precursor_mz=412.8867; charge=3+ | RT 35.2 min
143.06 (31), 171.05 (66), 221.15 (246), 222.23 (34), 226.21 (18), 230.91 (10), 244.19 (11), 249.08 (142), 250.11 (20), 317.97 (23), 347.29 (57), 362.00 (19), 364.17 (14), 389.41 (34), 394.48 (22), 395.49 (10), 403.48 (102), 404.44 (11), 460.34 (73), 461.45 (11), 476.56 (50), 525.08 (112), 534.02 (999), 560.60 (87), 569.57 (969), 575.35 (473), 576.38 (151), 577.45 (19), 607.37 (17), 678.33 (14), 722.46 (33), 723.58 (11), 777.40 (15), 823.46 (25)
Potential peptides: {"VADKTFDLAEK": "almost certain, 99%"}
Elemental formula: C55H89N13O19
Bonds covered: 8 of 10
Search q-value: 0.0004
Measured neutral mass: 1235.638 Da
Stretches of unproven order: A9-K11
Peak labels: [(347.29, "y_3"), (460.34, "y_4"), (575.35, "y_5"), (722.46, "y_6"), (823.46, "y_7"), (476.56, "y_8^2+"), (317.97, "y_8^3+"), (534.02, "y_9^2+"), (569.57, "y_10^2+"), (171.05, "b_2"), (777.40, "b_7"), (389.41, "b_7^2+"), (403.48, "y_7-H2O^2+"), (525.08, "y_9-H2O^2+"), (560.60, "y_10-H2O^2+"), (249.08, "b_5-H2O^2+"), (461.45, "y_4 iso1"), (576.38, "y_5 iso1"), (723.58, "y_6 iso1")]

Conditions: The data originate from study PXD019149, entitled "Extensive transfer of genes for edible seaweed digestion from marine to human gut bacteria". Organism: Bacteroides thetaiotaomicron. Experimental condition: strain: 3731. Proteins were cut into peptides with trypsin. The instrument was LTQ Orbitrap Classic, and the fragmentation method was CID. Fragments were measured at unit resolution, so match them within 0.5 m/z.